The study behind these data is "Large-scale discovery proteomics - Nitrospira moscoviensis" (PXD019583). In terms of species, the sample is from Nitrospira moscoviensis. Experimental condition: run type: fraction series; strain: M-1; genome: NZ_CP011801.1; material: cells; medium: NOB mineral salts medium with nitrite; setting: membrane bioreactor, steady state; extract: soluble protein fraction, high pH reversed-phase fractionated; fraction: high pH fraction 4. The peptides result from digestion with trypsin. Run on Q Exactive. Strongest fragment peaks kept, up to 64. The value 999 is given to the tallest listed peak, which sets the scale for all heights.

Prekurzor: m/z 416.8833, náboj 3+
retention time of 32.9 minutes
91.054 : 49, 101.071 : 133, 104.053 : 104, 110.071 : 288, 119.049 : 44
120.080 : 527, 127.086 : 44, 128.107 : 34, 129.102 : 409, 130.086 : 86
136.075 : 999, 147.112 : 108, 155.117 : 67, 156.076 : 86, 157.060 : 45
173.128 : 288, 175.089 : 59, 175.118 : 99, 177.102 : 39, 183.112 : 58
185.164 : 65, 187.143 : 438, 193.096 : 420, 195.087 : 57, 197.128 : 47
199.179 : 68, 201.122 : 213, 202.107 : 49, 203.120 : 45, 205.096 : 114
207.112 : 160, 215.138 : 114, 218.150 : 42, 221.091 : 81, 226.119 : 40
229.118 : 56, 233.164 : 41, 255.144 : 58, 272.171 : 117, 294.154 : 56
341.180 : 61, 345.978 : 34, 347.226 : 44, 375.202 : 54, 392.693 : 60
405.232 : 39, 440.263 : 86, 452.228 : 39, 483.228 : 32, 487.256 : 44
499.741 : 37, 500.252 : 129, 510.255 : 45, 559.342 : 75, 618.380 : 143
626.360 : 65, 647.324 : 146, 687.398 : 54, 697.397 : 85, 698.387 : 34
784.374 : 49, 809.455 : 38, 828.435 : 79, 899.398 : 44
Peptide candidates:
1. GYTVMASVGHVK, firm
PTMs: none
Precursor mass error: -4.1 ppm
Matched intensity: 39%
Bond coverage: 6 of 11
Protein match: DNA topoisomerase 1 (topA, A0A0K2G8P4)
Location: 24-35
Measured neutral mass: 1247.628 Da
Residues the ladder does not order: G1-Y2, T3-V4, S7-V8, G9-V11
Fragment ions: imm(M) 104.05 | imm(H) 110.07 | y1-H2O 129.10 | y1-NH3 130.09 | imm(Y) 136.08 | y1 147.11 | a2 193.10 | b2 221.09 | int(VGH) 294.15 | y4 440.26 | y6 626.36 | y7 697.40 | y8 828.44